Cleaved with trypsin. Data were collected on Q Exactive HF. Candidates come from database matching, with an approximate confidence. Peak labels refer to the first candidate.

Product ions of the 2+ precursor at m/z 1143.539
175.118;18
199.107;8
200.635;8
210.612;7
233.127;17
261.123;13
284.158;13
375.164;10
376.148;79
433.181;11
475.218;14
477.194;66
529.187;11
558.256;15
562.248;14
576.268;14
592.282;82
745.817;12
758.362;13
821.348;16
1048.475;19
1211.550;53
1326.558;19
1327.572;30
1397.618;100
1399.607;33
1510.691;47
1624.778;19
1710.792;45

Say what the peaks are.
1397.618 is y13, 592.282 is y5, 376.148 is int(PYD), 477.194 is b4, 1211.550 is y11, 1510.691 is y14, 1710.792 is y16, 1327.572 is y12 isotope, 1326.558 is y12, 1048.475 is y10, 175.118 is y1, 233.127 is int(PY-CO), 821.348 is y8, 558.256 is b5-H2O, 562.248 is int(PYDVS), 576.268 is b5, 475.218 is int(PYDV), 261.123 is int(PY), 758.362 is b7-H2O, 199.107 is b2

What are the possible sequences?
TPYDVSLIADYNIGGDGWSSR (confidence 0.99)